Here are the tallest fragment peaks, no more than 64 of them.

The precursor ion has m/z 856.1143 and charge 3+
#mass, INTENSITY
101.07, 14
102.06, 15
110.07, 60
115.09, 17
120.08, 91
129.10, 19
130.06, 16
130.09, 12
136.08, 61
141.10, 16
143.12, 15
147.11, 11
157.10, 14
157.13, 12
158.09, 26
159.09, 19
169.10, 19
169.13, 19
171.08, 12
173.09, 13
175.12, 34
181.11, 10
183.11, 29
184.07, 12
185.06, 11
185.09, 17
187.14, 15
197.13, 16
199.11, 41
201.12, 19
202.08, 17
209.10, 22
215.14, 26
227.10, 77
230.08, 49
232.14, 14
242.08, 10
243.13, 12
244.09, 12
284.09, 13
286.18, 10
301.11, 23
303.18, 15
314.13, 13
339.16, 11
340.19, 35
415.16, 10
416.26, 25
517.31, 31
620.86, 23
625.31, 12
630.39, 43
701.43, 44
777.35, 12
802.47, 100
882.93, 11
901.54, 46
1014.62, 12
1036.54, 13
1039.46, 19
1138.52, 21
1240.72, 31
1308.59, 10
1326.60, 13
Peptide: NDANPATHAFVTSPELVTALTLAGR 99%
Mods: none; Chemical formula: C112H180N32O37; Monoisotopic mass: 2565.3187 Da; Explained intensity: 80%; Bonds covered: 16 of 24; Neutral mass: 2565.321 Da
Fragment matches: 175.12 y(1); 232.14 y(2); 303.18 y(3); 416.26 y(4); 517.31 y(5); 630.39 y(6); 701.43 y(7); 802.47 y(8); 901.54 y(9); 1014.62 y(10); 1240.72 y(12); 620.86 y(12)++; 230.08 b(2); 301.11 b(3); 415.16 b(4); 1039.46 b(10); 1138.52 b(11); 1326.60 b(13); 882.93 b(17)++; 158.09 y(1)-NH3; 284.09 b(3)-NH3; 1308.59 b(13)-H2O; 202.08 a(2); 141.10 int. PA-CO; 157.10 int. SP-CO; 169.10 int. PA; 173.09 int. AT; 181.11 int. HA-CO; 183.11 int. VT-H2O; 185.09 int. SP; 187.14 int. LT-CO; 197.13 int. LT-H2O; 199.11 int. PE-CO; 201.12 int. VT; 209.10 int. HA; 215.14 int. LT; 227.10 int. PE; 243.13 int. EL; 286.18 int. TAL; 314.13 int. SPE; 340.19 int. PEL; 625.31 int. PATHAF; 102.06 imm(E); 110.07 imm(H); 120.08 imm(F)

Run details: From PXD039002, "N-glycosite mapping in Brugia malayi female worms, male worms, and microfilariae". Source organism: Brugia malayi. Sample details: material: microfilariae; time: microfilariae; treatment: PNGase F deglycosylation in 18O water; extract: total tryptic peptides (no enrichment). The protein sample was treated with trypsin for digestion. Note that the data were acquired on Q Exactive with HCD fragmentation.